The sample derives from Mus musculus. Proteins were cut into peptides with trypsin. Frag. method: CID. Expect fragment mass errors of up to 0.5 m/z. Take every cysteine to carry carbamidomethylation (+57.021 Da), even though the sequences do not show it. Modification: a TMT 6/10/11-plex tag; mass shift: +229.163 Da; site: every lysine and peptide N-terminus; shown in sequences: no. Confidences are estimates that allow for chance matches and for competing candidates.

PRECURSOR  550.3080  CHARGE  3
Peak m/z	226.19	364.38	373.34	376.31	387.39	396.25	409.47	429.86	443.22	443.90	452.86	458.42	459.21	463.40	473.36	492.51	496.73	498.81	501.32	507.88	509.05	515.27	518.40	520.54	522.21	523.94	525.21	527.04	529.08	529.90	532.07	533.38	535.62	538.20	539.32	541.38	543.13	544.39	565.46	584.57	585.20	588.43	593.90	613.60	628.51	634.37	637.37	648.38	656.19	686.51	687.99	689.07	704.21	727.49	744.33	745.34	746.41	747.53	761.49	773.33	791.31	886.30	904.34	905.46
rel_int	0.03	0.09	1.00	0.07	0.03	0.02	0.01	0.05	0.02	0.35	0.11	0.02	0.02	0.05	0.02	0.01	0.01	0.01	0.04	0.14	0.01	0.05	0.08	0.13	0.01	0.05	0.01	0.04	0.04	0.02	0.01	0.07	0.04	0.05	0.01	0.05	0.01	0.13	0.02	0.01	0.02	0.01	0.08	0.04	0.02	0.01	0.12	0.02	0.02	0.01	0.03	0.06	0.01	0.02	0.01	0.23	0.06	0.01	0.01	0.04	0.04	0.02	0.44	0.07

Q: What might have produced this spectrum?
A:
* CVSGASLPQGSK (very strong)

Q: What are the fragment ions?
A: 373.34: y5++, 376.31: y1, 429.86: y6++, 443.90: b7-H2O++, 452.86: b7++, 463.40: y2, 473.36: y7++, 501.32: b8++, 520.54: y3, 544.39: precursor-H2O+++, 593.90: b10++, 637.37: b11++, 727.49: y5-H2O, 745.34: y5, 746.41: y5 isotope, 791.31: b6, 904.34: b7, 905.46: b7 isotope